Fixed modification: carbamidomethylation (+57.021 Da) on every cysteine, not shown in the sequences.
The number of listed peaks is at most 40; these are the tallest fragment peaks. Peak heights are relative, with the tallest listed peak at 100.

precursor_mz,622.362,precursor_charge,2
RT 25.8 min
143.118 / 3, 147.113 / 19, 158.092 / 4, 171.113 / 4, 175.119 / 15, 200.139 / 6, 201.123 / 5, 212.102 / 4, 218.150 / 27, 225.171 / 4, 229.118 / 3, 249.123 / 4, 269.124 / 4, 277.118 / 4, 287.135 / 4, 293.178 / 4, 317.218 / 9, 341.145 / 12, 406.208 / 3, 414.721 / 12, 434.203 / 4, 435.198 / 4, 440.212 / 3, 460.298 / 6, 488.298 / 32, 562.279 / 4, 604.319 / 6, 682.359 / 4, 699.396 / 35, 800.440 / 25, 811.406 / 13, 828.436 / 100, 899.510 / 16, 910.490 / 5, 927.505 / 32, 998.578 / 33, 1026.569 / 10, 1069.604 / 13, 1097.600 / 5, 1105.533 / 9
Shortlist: {"RIFAPNEVVAK": "very strong"}
PTMs: none | Intensity explained: 84% | Backbone bonds with an ion: 7 of 10 | Organism: Madurella mycetomatis | Precursor neutral mass: 1242.709 Da | Termini: one end was not made by the enzyme
What each peak is: internal-VA-CO (143.118) | y1+ (147.113) | internal-VA (171.113) | y2-H2O+ (200.139) | y2-NH3+ (201.123) | internal-PN (212.102) | y2+ (218.150) | internal-EV (229.118) | b5++ (293.178) | y3+ (317.218) | internal-PNE (341.145) | b7-NH3++ (406.208) | b7++ (414.721) | internal-PNEV (440.212) | b4+ (488.298) | b6+ (699.396) | a7+ (800.440) | b7-NH3+ (811.406) | b7+ (828.436) | a8+ (899.510) | b8+ (927.505) | a9+ (998.578) | b9+ (1026.569) | y10-H2O+ (1069.604) | b10+ (1097.600)

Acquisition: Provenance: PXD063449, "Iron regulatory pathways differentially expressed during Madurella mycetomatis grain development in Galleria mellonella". The sample comes from Madurella mycetomatis. The sample was digested using trypsin. Instrument used: Q Exactive. Fragmentation used: HCD.